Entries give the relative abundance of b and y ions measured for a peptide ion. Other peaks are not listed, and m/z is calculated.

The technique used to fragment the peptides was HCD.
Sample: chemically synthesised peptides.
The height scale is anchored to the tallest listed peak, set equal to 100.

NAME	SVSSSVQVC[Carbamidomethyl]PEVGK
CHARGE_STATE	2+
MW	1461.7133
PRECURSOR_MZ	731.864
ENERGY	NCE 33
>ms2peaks
mz 147.113 intens 12 = y1
mz 187.108 intens 65 = b2
mz 204.134 intens 42 = y2
mz 274.140 intens 21 = b3
mz 303.203 intens 22 = y3
mz 361.172 intens 10 = b4
mz 432.245 intens 4 = y4
mz 529.298 intens 100 = y5
mz 675.331 intens 5 = b7
mz 688.348 intens 6 = y13 2+
mz 689.329 intens 75 = y6
mz 774.399 intens 3 = b8
mz 788.397 intens 52 = y7
mz 916.456 intens 52 = y8
mz 1015.524 intens 28 = y9
mz 1102.556 intens 23 = y10
mz 1189.588 intens 24 = y11
mz 1259.594 intens 3 = b12
mz 1276.620 intens 36 = y12
END

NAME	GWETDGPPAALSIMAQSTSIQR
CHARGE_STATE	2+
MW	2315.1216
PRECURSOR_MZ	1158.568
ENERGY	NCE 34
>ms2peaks
mz 175.119 intens 27 = y1
mz 244.108 intens 55 = b2
mz 303.178 intens 14 = y2
mz 373.151 intens 12 = b3
mz 503.294 intens 19 = y4
mz 604.341 intens 9 = y5
mz 691.373 intens 38 = y6
mz 819.432 intens 19 = y7
mz 835.948 intens 72 = y16 2+
mz 890.469 intens 31 = y8
mz 1021.510 intens 76 = y9
mz 1134.594 intens 33 = y10
mz 1221.626 intens 100 = y11
mz 1334.710 intens 69 = y12
mz 1405.747 intens 61 = y13
mz 1476.784 intens 23 = y14
mz 1573.837 intens 50 = y15
mz 1670.889 intens 37 = y16
mz 1727.911 intens 31 = y17
mz 1842.938 intens 8 = y18
END

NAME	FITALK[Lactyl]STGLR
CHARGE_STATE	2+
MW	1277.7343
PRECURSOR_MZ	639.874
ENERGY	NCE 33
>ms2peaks
mz 175.119 intens 8 = y1
mz 261.160 intens 100 = b2
mz 288.203 intens 2 = y2
mz 417.242 intens 1 = b7 2+
mz 446.272 intens 1 = y4
mz 533.304 intens 2 = y5
mz 733.420 intens 2 = y6
mz 846.504 intens 2 = y7
mz 917.541 intens 2 = y8
mz 1018.589 intens 6 = y9
END

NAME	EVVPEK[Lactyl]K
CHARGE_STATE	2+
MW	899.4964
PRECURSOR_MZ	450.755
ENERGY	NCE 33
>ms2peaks
mz 147.113 intens 23 = y1
mz 229.118 intens 17 = b2
mz 328.187 intens 14 = b3
mz 347.229 intens 32 = y2
mz 386.234 intens 100 = y6 2+
mz 425.239 intens 16 = b4
mz 476.271 intens 38 = y3
mz 771.461 intens 16 = y6
END